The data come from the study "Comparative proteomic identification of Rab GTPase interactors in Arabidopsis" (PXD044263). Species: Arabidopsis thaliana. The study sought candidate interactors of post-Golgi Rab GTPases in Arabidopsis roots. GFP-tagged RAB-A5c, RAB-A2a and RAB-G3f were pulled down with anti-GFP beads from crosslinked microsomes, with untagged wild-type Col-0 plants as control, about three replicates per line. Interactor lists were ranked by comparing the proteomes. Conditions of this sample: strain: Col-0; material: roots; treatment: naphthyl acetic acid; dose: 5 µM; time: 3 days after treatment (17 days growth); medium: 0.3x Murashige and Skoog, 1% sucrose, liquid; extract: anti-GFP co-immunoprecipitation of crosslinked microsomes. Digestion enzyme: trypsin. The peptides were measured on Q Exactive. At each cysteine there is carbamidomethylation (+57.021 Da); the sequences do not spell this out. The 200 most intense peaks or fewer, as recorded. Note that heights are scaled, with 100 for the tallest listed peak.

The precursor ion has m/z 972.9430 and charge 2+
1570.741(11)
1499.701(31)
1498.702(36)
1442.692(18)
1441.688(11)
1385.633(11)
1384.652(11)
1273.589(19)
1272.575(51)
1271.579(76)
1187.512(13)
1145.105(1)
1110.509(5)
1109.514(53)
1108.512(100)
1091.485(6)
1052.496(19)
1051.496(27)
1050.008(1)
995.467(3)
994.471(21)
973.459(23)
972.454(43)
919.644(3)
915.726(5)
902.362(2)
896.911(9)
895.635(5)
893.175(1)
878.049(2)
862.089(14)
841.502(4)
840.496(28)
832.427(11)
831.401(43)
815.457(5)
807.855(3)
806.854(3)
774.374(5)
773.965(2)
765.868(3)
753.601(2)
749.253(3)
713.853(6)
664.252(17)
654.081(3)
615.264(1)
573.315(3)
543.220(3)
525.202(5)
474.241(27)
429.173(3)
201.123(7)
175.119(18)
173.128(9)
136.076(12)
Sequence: SGSGSAGGLYGGYGGGSVGNQR, 0.99
Elemental formula: C79H121N27O31; Precursor mass error: -0.4 ppm; Share of listed intensity explained: 70%
Assigned peaks:
  1108.512 y12
  1271.579 y13
  1109.514 y12 iso1
  1272.575 y13 iso1
  831.401 y9
  1498.702 y16
  1499.701 y16 iso1
  1051.496 y11
  474.241 y4
  994.471 y10
  1052.496 y11 iso1
  1273.589 y13 iso2
  1442.692 y15 iso1
  175.119 y1
  136.076 imm. Y
  1441.688 y15
  1384.652 y14
  1091.485 y12-NH3
  774.374 y8
  1110.509 y12 iso2
  573.315 y5
  543.220 b8-H2O
  429.173 b6-H2O
  995.467 y10 iso1